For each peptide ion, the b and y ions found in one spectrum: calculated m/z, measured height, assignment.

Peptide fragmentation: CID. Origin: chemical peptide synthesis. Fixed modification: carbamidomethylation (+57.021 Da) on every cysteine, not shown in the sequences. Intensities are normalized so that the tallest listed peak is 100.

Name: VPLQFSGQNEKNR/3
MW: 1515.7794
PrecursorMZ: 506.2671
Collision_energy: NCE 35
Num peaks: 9
197.128 8 b2
417.257 8 y3
423.215 8 y7^2+
438.271 8 b4
466.731 29 y8^2+
540.265 71 y9^2+
604.294 54 y10^2+
660.836 100 y11^2+
709.363 83 y12^2+

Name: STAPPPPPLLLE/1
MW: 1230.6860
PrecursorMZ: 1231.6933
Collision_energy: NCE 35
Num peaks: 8
681.418 3 y6
778.471 30 y7
858.472 1 b9
875.524 17 y8
971.556 6 b10
972.576 100 y9
1043.614 6 y10
1084.640 9 b11

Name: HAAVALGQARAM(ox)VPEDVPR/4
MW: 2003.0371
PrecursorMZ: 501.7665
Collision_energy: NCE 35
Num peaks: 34
186.124 2 y3^2+
272.172 3 y2
282.169 5 b6^2+
310.679 10 b7^2+
356.685 100 y6^2+
371.240 3 y3
374.709 3 b8^2+
379.209 1 b4
398.545 19 b12^3+
406.219 3 y7^2+
410.227 5 b9^2+
431.568 16 b13^3+
450.246 16 b5
462.238 5 y12^3+
463.919 4 b14^3+
481.245 14 y13^3+
486.267 14 y4
488.278 3 b10^2+
518.940 4 y14^3+
523.796 3 b11^2+
545.275 4 b16^3+
563.330 12 b6
578.298 1 b17^3+
593.306 5 y10^2+
597.314 48 b12^2+
615.310 7 y5
620.352 5 b7
628.824 15 y11^2+
646.848 53 b13^2+
692.854 15 y12^2+
695.375 1 b14^2+
712.362 38 y6
721.364 17 y13^2+
817.409 2 b16^2+

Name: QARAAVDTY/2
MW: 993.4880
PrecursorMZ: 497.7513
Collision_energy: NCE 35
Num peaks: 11
182.081 29 y1
283.129 64 y2
356.204 19 b3
398.156 100 y3
407.214 48 b8^2+
427.241 1 b4
597.347 14 b6
639.298 5 y6
712.374 35 b7
795.400 3 y7
813.421 13 b8

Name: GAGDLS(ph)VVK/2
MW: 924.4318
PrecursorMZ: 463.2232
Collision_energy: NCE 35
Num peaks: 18
147.113 11 y1
186.087 4 b3
246.181 5 y2
256.628 1 y4^2+
301.114 11 b4
313.170 1 y5^2+
345.250 2 y3
370.683 2 y6^2+
399.194 19 y7^2+
414.198 100 b5
434.712 28 y8^2+
512.248 13 y4
581.197 2 b6
625.332 16 y5
680.265 2 b7
740.359 8 y6
779.333 12 b8
797.380 59 y7

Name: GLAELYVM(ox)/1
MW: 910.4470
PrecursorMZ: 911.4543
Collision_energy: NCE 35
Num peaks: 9
265.122 2 y2
371.193 2 b4
428.185 22 y3
484.277 9 b5
541.269 13 y4
647.340 59 b6
670.312 7 y5
741.349 7 y6
746.408 100 b7

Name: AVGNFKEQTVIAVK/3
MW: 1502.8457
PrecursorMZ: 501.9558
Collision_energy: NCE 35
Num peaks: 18
171.113 6 b2
317.218 2 y3
373.695 1 b7^2+
379.742 1 y7^2+
430.302 7 y4
437.725 3 b8^2+
444.263 2 y8^2+
488.248 2 b9^2+
529.371 5 y5
537.783 2 b10^2+
617.341 2 b6
629.843 1 b12^2+
630.419 8 y6
638.867 3 y11^2+
667.377 100 y12^2+
716.912 2 y13^2+
746.383 1 b7
758.477 1 y7

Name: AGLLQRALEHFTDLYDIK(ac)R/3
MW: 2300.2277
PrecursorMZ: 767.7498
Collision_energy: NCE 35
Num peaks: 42
242.150 2 b3
345.224 4 y2
355.234 3 b4
355.719 2 b7^2+
368.703 2 y5^2+
412.261 4 b8^2+
425.245 1 y6^2+
458.309 31 y3
476.782 4 b9^2+
483.293 3 b5
533.282 3 y8^2+
545.312 53 b10^2+
573.336 25 y4
618.846 34 b11^2+
639.394 10 b6
669.370 27 b12^2+
675.346 25 y10^2+
710.431 10 b7
726.883 100 b13^2+
736.399 55 y5
739.867 60 y11^2+
783.425 19 b14^2+
796.409 3 y12^2+
823.515 19 b8
831.928 5 y13^2+
849.483 39 y6
864.957 20 b15^2+
909.979 3 y14^2+
922.471 43 b16^2+
952.557 51 b9
964.510 40 y7
974.008 8 y15^2+
979.013 6 b17^2+
1030.550 23 y16^2+
1064.065 10 b18^2+
1065.557 71 y8
1087.092 6 y17^2+
1089.616 13 b10
1115.603 1 y18^2+
1212.626 24 y9
1236.685 1 b11
1349.685 2 y10

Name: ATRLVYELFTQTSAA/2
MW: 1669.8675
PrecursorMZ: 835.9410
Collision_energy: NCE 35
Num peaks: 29
329.193 5 b3
349.172 10 y4
442.277 6 b4
473.771 1 b8^2+
477.230 9 y5
541.346 43 b5
547.306 4 b9^2+
578.278 27 y6
597.830 3 b10^2+
661.859 15 b11^2+
704.409 41 b6
712.383 25 b12^2+
725.346 36 y7
749.899 5 y13^2+
755.899 12 b13^2+
791.417 21 b14^2+
800.422 3 y14^2+
833.452 2 b7
838.430 7 y8
946.536 88 b8
967.473 12 y9
1093.604 100 b9
1130.536 25 y10
1194.652 35 b10
1229.605 2 y11
1322.710 46 b11
1342.689 1 y12
1423.758 14 b12
1510.790 2 b13